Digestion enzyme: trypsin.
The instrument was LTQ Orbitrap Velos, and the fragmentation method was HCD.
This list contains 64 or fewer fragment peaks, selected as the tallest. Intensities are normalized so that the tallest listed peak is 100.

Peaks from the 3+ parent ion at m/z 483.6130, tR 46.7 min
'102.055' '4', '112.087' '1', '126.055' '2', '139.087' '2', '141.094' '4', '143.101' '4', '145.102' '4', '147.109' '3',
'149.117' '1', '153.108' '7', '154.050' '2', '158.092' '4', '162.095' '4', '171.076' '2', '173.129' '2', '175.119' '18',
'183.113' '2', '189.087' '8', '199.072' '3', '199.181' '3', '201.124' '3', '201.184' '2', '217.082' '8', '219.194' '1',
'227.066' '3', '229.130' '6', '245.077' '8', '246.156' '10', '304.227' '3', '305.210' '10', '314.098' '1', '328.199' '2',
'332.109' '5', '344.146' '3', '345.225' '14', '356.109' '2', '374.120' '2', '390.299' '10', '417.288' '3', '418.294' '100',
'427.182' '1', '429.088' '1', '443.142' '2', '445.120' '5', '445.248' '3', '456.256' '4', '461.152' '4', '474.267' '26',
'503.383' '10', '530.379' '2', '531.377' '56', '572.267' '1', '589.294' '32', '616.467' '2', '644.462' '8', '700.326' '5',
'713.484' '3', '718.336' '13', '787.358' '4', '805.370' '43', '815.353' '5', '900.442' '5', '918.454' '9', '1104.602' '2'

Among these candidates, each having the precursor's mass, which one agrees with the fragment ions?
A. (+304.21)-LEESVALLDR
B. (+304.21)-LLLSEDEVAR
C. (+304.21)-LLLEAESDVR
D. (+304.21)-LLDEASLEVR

B, i.e. (+304.21)-LLLSEDEVAR. b and y ions matched to peaks: 2 for A, 12 for B, 6 for C and 4 for D.

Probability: 0.99
Matched peaks: {"418.294": "b1", "531.377": "b2", "805.370": "y7", "589.294": "y5", "474.267": "y4", "175.119": "y1", "345.225": "y3", "718.336": "y6", "305.210": "cleaved tag", "503.383": "a2", "390.299": "a1", "246.156": "y2", "918.454": "y8", "245.077": "internal ED", "217.082": "internal SE", "644.462": "b3", "189.087": "internal SE-CO", "229.130": "y2-NH3", "700.326": "y6-H2O", "900.442": "y8-H2O", "332.109": "internal SED", "456.256": "y4-H2O", "102.055": "imm(E)", "461.152": "internal SEDE", "158.092": "y1-NH3", "787.358": "y7-H2O", "199.072": "internal SE-H2O", "713.484": "b4-H2O", "201.124": "internal LS", "344.146": "internal DEV", "227.066": "internal ED-H2O", "328.199": "y3-NH3", "183.113": "internal LS-H2O", "173.129": "internal LS-CO", "374.120": "internal EDE", "356.109": "internal EDE-H2O", "1104.602": "b7", "616.467": "a3", "572.267": "y5-NH3", "112.087": "imm(R-NH3)", "314.098": "internal SED-H2O"}